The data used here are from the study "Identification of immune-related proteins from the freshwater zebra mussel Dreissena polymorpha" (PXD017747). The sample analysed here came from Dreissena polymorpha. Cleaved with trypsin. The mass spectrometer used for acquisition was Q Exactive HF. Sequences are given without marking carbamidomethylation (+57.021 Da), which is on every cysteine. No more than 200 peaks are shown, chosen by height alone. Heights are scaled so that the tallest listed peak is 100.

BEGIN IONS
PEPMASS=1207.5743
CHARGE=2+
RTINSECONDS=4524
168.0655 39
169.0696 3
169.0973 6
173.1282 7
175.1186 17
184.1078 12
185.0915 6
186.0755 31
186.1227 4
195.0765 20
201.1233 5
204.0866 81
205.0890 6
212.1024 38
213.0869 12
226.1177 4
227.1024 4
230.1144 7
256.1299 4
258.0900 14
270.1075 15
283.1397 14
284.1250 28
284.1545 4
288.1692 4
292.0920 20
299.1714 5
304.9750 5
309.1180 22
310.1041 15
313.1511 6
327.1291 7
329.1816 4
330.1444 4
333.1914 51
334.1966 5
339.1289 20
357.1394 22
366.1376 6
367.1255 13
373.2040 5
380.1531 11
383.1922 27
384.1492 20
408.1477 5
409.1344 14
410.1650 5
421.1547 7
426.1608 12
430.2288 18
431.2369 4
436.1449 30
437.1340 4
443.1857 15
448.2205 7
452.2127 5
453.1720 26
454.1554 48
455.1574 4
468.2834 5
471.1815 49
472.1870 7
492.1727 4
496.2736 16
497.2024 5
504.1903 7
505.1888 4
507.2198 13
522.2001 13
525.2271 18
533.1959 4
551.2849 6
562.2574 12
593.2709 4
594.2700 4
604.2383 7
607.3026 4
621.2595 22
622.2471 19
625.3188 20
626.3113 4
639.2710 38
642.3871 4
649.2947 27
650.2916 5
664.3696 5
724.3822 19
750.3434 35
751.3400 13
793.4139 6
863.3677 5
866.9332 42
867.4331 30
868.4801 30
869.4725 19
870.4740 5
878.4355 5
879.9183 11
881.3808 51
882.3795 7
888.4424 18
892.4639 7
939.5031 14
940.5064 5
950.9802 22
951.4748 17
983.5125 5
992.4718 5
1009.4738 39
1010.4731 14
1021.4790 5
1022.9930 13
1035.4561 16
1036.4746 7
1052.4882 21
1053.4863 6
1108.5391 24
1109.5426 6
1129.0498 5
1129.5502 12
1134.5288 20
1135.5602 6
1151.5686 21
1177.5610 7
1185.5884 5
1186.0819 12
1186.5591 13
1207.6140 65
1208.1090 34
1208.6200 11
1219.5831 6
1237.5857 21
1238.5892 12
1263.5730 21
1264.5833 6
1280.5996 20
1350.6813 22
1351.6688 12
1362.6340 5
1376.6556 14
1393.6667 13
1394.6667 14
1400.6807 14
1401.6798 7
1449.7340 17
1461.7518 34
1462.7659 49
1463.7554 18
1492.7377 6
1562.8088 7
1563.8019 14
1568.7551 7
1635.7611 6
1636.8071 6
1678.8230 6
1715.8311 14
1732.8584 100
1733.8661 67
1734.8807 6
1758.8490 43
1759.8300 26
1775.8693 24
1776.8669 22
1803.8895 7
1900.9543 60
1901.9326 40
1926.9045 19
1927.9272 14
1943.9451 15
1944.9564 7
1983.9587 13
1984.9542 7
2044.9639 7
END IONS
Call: NPDGSPAPGEVIEVK[+43.0058]MTSNDWK
Confidence: uncertain
Lower-ranked matches: -
Measured neutral mass: 2413.134 Da
Interpreted peaks: [(184.1078, "a2"), (195.0765, "b2-NH3"), (212.1024, "b2"), (226.1177, "int(APG)"), (256.1299, "int(SPA)"), (270.1075, "int(PDG)"), (284.1250, "int(PGE)"), (309.1180, "b3-H2O"), (310.1041, "b3-NH3"), (313.1511, "int(GSPA)"), (327.1291, "b3"), (333.1914, "y2"), (334.1966, "y2 13C"), (357.1394, "int(PDGS)"), (366.1376, "b4-H2O"), (367.1255, "b4-NH3"), (383.1922, "int(PGEV)"), (384.1492, "b4"), (443.1857, "a5"), (448.2205, "y3"), (452.2127, "int(PAPGE)"), (453.1720, "b5-H2O"), (454.1554, "b5-NH3"), (455.1574, "b5-NH3 13C"), (471.1815, "b5"), (472.1870, "b5 13C"), (496.2736, "int(PGEVI)"), (525.2271, "int(PDGSPA)"), (551.2849, "int(PAPGEV)"), (562.2574, "y4"), (621.2595, "b7-H2O"), (622.2471, "b7-NH3"), (625.3188, "int(PGEVIE)"), (639.2710, "b7"), (649.2947, "y5"), (750.3434, "y6"), (751.3400, "y6 13C"), (863.3677, "y7-H2O"), (879.9183, "y15-NH3++"), (881.3808, "y7"), (882.3795, "y7 13C"), (888.4424, "y15++"), (1035.4561, "y8-NH3"), (1052.4882, "y8"), (1053.4863, "y8 13C"), (1134.5288, "b12"), (1151.5686, "y9"), (1263.5730, "b13"), (1264.5833, "b13 13C"), (1280.5996, "y10"), (1362.6340, "b14"), (1376.6556, "y11-NH3"), (1393.6667, "y11"), (1394.6667, "y11 13C"), (1492.7377, "y12"), (1678.8230, "y14"), (1758.8490, "y15-NH3"), (1775.8693, "y15"), (1776.8669, "y15 13C"), (1926.9045, "y17-NH3"), (1943.9451, "y17"), (1944.9564, "y17 13C")]